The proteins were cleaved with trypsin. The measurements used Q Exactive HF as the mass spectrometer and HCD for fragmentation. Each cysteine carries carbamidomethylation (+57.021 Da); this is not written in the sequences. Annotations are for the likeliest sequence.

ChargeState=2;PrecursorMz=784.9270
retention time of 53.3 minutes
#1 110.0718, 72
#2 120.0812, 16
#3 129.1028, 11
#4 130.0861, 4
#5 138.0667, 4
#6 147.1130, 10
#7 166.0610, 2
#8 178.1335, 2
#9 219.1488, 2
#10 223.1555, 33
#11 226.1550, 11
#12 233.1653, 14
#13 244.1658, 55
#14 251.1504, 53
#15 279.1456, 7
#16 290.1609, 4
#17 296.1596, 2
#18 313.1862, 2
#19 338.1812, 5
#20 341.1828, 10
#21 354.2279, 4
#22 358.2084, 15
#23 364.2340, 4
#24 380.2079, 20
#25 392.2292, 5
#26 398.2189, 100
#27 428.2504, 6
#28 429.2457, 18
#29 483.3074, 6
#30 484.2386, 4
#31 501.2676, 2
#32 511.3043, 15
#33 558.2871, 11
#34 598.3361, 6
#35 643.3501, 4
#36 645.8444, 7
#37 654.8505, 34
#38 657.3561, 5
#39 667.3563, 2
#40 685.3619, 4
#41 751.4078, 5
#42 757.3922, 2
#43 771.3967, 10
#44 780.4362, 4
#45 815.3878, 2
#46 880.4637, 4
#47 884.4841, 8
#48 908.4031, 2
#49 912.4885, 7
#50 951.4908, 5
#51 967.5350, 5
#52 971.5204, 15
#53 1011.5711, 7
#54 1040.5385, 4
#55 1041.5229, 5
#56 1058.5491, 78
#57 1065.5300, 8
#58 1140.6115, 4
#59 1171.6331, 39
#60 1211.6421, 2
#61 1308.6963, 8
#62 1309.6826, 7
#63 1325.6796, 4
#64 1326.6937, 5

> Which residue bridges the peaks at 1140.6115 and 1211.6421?
Here the gap is 71.0306, a match for alanine (A) with its residue mass of 71.0371.

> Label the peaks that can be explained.
* 147.11 = y1 +K
* 244.17 = y2 +P
* 358.21 = y3 +N
* 429.25 = y4 +A
* 558.29 = y5 +E
* 657.36 = y6 +V
* 771.40 = y7 +N
* 884.48 = y8 +L
* 971.52 = y9 +S
* 1058.55 = y10 +S
* 1171.63 = y11 +L
* 1308.70 = y12 +H
* 654.85 = y12^2
* 398.22 = b3 +FIH
* 511.30 = b4 +L
* 598.34 = b5 +S
* 685.36 = b6 +S
* 912.49 = b8 +LN
* 1011.57 = b9 +V
* 1140.61 = b10 +E
* 1211.64 = b11 +A
* 1325.68 = b12 +N
* 129.10 = y1-H2O
* 130.09 = y1-NH3
* 226.16 = y2-H2O
* 341.18 = y3-NH3
* 1040.54 = y10-H2O
* 1041.52 = y10-NH3
* 645.84 = y12-H2O^2
* 380.21 = b3-H2O
* 667.36 = b6-H2O
* 780.44 = b7-H2O
* 233.17 = a2
* 483.31 = a4
* 223.16 = internal IH-CO
* 251.15 = internal IH
* 338.18 = internal HLS
* 364.23 = internal IHL
* 110.07 = H immonium
* 120.08 = F immonium
* 1326.69 = b12 13C

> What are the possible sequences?
FIHLSSLNVEANPK
ID confidence: 0.99
Lower-ranked matches: -